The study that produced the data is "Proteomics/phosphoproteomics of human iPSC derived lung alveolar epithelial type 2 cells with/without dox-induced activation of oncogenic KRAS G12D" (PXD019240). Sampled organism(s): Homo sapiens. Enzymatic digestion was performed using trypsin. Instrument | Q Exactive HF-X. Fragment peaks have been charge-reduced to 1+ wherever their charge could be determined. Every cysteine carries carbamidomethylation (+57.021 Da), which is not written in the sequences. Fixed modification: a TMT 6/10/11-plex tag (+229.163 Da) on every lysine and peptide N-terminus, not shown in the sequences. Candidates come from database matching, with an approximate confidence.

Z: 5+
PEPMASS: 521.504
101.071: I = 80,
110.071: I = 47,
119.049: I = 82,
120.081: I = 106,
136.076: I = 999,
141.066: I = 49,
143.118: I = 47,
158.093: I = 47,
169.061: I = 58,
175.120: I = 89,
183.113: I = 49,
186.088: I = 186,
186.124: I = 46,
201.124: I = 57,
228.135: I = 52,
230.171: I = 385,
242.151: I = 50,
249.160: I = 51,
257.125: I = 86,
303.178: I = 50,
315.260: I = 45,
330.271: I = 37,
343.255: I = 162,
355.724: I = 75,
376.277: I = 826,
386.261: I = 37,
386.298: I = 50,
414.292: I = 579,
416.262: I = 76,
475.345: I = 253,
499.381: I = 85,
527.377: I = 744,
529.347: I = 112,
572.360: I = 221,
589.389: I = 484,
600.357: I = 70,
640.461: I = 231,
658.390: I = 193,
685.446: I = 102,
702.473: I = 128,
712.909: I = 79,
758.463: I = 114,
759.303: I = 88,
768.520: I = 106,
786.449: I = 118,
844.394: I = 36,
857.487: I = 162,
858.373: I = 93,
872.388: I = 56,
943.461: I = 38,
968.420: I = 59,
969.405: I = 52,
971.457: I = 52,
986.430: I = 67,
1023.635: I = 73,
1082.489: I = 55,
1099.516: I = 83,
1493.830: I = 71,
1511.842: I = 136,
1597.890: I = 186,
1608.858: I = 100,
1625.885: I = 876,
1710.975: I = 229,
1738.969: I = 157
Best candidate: LAILQVGNRDDSNLYINVK [secure, 99%]
Modified residues: only the fixed ones
Calculated mass: 2602.4848 Da
Protein match: C-1-tetrahydrofolate synthase, cytoplasmic (MTHFD1, P11586)
Residues: 38-56
Labelled peaks:
  101.071 imm Q
  136.076 imm Y
  228.135 int. QV
  230.171 intact tag
  242.151 int. LQ
  315.260 a1+
  343.255 b1+
  376.277 y1+
  386.298 a2+
  414.292 b2+
  475.345 y2+
  499.381 a3+
  527.377 b3+
  572.360 y3-NH3+
  589.389 y3+
  640.461 b4+
  685.446 y4-NH3+
  702.473 y4+
  712.909 b11++
  768.520 b5+
  1493.830 b12-H2O+
  1511.842 b12+
  1597.890 a13+
  1608.858 b13-NH3+
  1625.885 b13+
  1710.975 a14+
  1738.969 b14+